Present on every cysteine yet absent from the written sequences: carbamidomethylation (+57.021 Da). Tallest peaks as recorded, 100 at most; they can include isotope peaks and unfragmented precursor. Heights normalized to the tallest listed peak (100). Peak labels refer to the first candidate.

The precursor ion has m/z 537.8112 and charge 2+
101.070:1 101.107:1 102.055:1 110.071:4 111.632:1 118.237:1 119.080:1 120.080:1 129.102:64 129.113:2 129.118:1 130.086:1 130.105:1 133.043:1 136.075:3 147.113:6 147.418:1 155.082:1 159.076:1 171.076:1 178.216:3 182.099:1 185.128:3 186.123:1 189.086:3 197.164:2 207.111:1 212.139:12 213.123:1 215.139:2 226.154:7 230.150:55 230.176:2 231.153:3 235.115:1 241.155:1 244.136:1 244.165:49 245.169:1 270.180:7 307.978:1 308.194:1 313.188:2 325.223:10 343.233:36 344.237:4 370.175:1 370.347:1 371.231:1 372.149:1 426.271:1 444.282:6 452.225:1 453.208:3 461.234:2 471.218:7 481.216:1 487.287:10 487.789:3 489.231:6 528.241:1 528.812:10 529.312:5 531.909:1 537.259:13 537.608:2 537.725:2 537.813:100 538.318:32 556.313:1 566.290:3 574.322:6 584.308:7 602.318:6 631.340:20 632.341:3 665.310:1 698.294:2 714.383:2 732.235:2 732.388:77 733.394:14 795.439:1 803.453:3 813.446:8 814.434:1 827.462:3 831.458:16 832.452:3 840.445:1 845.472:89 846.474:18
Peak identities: 147.113 [y1], 244.165 [y2], 574.322 [y6], 631.340 [y7], 845.472 [y9], 487.287 [y10++], 230.150 [b2], 343.233 [b3], 444.282 [b4], 732.388 [b8], 831.458 [b9], 129.102 [y1-H2O], 130.086 [y1-NH3], 226.154 [y2-H2O], 556.313 [y6-H2O], 827.462 [y9-H2O], 212.139 [b2-H2O], 213.123 [b2-NH3], 325.223 [b3-H2O], 426.271 [b4-H2O], 714.383 [b8-H2O], 813.446 [b9-H2O], 814.434 [b9-NH3], 803.453 [a9], 537.813 [parent++], 159.076 [int TG], 215.139 [int IT], 101.107 [immonium K], 231.153 [b2 iso1], 245.169 [y2 iso1], 344.237 [b3 iso1], 487.789 [y10++ iso1], 538.318 [parent++ iso1], 632.341 [y7 iso1], 733.394 [b8 iso1], 832.452 [b9 iso1], 846.474 [y9 iso1]
Proposed sequence: TKITGGSSVPK
Assignment confidence: very high
Competing matches: none in contention
Modified residues: none
Molecular formula: C46H83N13O16
Matched intensity: 84%
Cleavages seen: 8 of 10
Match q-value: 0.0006
Observed mass: 1073.608 Da
Cleavage: one end was not made by the enzyme
Stretches of unproven order: G6-S8

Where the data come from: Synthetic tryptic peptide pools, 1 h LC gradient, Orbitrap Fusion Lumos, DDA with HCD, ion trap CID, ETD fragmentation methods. Recorded for this sample: run type: standard; material: synthetic tryptic peptide pool. Fragmentation mode: HCD. Source: synthetic peptides.